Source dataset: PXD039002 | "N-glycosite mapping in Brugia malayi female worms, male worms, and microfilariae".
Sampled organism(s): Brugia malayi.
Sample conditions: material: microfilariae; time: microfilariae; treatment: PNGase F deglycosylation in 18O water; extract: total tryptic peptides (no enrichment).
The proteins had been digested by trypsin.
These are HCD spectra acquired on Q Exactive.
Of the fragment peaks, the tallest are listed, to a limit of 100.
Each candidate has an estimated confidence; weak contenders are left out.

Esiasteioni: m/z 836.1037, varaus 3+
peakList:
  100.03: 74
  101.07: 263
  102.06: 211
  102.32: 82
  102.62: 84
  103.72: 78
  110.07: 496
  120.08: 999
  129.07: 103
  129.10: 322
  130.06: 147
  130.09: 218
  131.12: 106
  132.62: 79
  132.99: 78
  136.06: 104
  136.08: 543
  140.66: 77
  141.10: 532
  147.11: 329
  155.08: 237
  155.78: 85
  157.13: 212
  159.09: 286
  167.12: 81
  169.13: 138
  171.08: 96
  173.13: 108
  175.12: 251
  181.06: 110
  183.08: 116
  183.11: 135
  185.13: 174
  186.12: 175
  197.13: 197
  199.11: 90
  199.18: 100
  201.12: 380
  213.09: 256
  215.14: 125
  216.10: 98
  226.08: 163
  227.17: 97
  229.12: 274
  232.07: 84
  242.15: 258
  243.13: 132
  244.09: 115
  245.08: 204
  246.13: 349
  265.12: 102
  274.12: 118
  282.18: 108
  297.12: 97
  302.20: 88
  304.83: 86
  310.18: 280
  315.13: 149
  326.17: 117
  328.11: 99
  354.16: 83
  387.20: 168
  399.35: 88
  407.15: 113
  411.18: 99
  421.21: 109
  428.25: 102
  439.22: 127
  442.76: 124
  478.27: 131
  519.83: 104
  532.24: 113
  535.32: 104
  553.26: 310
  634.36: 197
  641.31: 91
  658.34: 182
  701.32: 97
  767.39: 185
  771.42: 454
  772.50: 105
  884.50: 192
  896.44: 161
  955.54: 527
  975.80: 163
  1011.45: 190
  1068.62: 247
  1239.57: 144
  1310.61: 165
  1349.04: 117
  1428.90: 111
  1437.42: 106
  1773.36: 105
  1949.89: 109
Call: (cam)-KLETELLAIQADLDETLNEYK
How sure: 65%
Also possible: K(cam)LETELLAIQADLDETLNEYK 25%
Localization is not certain.
Precursor neutral mass: 2505.289 Da
Peak assignments (best match): 101.07 is immonium Q | 102.06 is immonium E | 129.10 is y1-H2O | 130.09 is y1-NH3 | 136.08 is immonium Y | 141.10 is b2-H2O^2 | 147.11 is y1 | 186.12 is b1 | 282.18 is b2-NH3 | 310.18 is y2 | 315.13 is internal QAD | 407.15 is internal NEY | 421.21 is y3-H2O | 428.25 is b3 | 439.22 is y3 | 442.76 is b7^2 | 478.27 is b8^2 | 553.26 is y4 | 634.36 is b11^2 | 641.31 is b5-NH3 | 658.34 is b5 | 767.39 is y6 | 771.42 is b6 | 884.50 is b7 | 896.44 is y7 | 955.54 is b8 | 1011.45 is y8 | 1068.62 is b9 | 1239.57 is y10 | 1310.61 is y11